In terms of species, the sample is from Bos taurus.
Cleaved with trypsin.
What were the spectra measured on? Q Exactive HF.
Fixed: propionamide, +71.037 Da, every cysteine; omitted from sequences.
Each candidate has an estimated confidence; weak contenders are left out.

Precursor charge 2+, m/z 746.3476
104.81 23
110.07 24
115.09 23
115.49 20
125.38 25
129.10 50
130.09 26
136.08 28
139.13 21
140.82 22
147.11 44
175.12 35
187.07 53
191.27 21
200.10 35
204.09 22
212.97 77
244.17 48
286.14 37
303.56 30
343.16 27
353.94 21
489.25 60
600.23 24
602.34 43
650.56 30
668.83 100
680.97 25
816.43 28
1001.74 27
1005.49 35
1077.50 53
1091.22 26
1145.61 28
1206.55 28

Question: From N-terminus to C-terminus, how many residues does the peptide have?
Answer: Its length is 12 residues.

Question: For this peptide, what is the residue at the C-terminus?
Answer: Arginine, symbol R.

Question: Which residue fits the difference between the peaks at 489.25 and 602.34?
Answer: Between the peaks lies a gap of 113.09, matching leucine or isoleucine (L/I), for which the residue mass is 113.08.

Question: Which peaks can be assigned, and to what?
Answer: 175.12 (y1); 489.25 (y3); 602.34 (y4); 816.43 (y6); 1077.50 (y8); 1206.55 (y9); 187.07 (b2); 286.14 (b3)

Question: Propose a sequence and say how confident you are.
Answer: DAVECSDVIWQR
Est. probability: 0.99